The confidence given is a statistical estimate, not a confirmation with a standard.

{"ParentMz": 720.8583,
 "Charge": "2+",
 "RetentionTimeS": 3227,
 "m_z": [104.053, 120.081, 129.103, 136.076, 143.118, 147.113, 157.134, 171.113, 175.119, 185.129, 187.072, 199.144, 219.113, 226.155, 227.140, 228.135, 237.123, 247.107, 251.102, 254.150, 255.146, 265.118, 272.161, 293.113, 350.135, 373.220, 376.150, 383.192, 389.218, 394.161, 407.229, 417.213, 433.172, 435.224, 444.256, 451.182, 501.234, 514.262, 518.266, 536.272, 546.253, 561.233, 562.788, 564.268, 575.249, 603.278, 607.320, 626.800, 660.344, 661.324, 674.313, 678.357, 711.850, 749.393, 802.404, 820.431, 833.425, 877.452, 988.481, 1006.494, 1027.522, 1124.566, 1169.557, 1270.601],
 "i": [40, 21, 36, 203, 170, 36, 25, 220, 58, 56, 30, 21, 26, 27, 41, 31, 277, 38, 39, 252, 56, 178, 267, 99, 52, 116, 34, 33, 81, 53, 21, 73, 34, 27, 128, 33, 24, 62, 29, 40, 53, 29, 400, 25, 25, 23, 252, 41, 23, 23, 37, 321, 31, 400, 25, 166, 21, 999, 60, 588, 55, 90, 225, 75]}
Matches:
1. GLTYEGAAAYATPR | secure
Chemical formula: C64H97N17O21
Calculated monoisotopic mass: 1439.7045 Da
Mass error: -1.7 ppm
Share of listed intensity explained: 82%
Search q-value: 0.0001
Order not fixed by the main ion series: G1-L2
Matched peaks:
- 136.076: imm Y
- 143.118: a2
- 171.113: b2
- 175.119: y1
- 187.072: EG internal
- 237.123: TY-CO internal
- 247.107: TY-H2O internal
- 254.150: b3-H2O
- 255.146: y2-NH3
- 265.118: TY internal
- 272.161: b3
- 293.113: YE internal
- 350.135: YEG internal
- 373.220: y3
- 376.150: TYE-H2O internal
- 394.161: TYE internal
- 407.229: a4
- 417.213: b4-H2O
- 435.224: b4
- 444.256: y4
- 451.182: TYEG internal
- 536.272: a5
- 546.253: b5-H2O
- 564.268: b5
- 603.278: b6-H2O
- 607.320: y5
- 626.800: y12-H2O++
- 660.344: y6-H2O
- 661.324: y6-NH3
- 674.313: b7-H2O
- 678.357: y6
- 711.850: prec-H2O++
- 749.393: y7
- 820.431: y8
- 877.452: y9
- 988.481: y10-H2O
- 1006.494: y10
- 1169.557: b12
- 1270.601: y12

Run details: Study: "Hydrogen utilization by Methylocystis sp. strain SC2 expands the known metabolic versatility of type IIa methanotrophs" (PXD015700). The sample derives from Methylocystis hydrogenophila. Conditions of this sample: strain: SC2; material: cells. Proteins were cut into peptides with trypsin. Mass spectrometer used: Q Exactive.